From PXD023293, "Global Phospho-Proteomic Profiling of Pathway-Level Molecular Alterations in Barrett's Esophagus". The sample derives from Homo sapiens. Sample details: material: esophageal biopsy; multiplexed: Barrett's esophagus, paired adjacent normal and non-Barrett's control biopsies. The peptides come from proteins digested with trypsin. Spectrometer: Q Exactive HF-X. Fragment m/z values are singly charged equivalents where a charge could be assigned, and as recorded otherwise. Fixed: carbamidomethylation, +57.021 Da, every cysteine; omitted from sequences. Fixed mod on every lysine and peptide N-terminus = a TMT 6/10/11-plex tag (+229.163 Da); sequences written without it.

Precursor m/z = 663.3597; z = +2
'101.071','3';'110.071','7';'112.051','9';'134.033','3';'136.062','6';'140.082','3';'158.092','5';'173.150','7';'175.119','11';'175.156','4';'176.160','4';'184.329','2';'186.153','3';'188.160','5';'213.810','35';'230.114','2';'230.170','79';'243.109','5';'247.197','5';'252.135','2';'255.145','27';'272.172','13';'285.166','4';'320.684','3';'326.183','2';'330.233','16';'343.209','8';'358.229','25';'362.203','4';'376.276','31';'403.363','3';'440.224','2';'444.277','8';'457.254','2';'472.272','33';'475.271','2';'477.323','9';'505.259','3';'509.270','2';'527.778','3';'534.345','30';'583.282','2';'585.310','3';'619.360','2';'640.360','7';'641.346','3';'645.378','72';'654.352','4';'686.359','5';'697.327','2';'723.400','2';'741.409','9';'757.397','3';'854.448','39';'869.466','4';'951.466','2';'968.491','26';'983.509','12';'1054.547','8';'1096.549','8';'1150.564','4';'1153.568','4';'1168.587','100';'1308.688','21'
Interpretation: QNPATQNAPR (0.99)
PTMs: only the fixed ones | Chemical formula: C52[13C]4H93N18[15N]O18 | Monoisotopic mass: 1324.7051 Da | Explained intensity: 47% | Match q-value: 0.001 | Taxon: Homo sapiens | Precursor neutral mass: 1324.705 Da
Annotated peaks:
* 230.17 = whole tag
* 854.45 = y8+
* 472.27 = b2+
* 255.15 = y2-NH3+
* 968.49 = y9+
* 358.23 = b1+
* 330.23 = a1+
* 272.17 = y2+
* 983.51 = b7+
* 175.12 = y1+
* 741.41 = b5+
* 444.28 = a2+
* 1054.55 = b8+
* 343.21 = y3+
* 640.36 = b4+
* 686.36 = y6+
* 158.09 = y1-NH3+
* 654.35 = prec-H2O++
* 869.47 = b6+
* 757.40 = y7+
* 585.31 = y5+
* 101.07 = immonium Q
* 326.18 = y3-NH3+
* 951.47 = y9-NH3+
* 440.22 = y4-NH3+
* 583.28 = int PATQNA
* 457.25 = y4+
* 723.40 = b5-H2O+